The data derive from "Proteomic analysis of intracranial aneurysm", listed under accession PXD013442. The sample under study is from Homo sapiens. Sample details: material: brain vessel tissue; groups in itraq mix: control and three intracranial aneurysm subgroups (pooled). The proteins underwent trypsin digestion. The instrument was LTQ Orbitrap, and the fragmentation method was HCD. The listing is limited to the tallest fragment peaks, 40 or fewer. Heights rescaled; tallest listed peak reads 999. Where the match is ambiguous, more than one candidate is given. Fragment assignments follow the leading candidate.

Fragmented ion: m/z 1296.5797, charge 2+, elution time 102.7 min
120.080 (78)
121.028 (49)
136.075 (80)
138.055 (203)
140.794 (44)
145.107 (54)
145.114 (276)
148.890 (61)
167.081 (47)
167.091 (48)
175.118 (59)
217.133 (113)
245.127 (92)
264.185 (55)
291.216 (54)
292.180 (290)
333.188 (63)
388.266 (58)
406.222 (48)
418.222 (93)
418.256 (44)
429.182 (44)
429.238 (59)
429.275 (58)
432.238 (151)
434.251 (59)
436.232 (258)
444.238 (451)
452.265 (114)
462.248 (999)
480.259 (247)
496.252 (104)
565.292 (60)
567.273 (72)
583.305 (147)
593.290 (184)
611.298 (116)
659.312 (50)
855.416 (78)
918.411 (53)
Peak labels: F immonium (120.080) | Y immonium (136.075) | y1+ (175.118) | y2-NH3+ (245.127) | a1+ (264.185) | b1+ (292.180) | y3+ (333.188) | a3+ (452.265) | b3-H2O+ (462.248) | b3+ (480.259) | y4+ (496.252) | a4+ (583.305) | b4-H2O+ (593.290) | b4+ (611.298) | y5+ (659.312) | b6+ (855.416) | y7+ (918.411)
Sequences that fit:
#1 (itraq4)-FSTMPFLYC(cam)NPGDVC(cam)YYASR [fairly high, 90%]
Elemental formula: C114[13C]3H166N27[15N]O33S3
Calculated mass: 2591.1405 Da
Share of listed intensity explained: 54%
Bond coverage: 9 of 19
Species: Homo sapiens
Order not fixed by the main ion series: S2-T3, P5-F6, L7-D13, V14-C15, A18-S19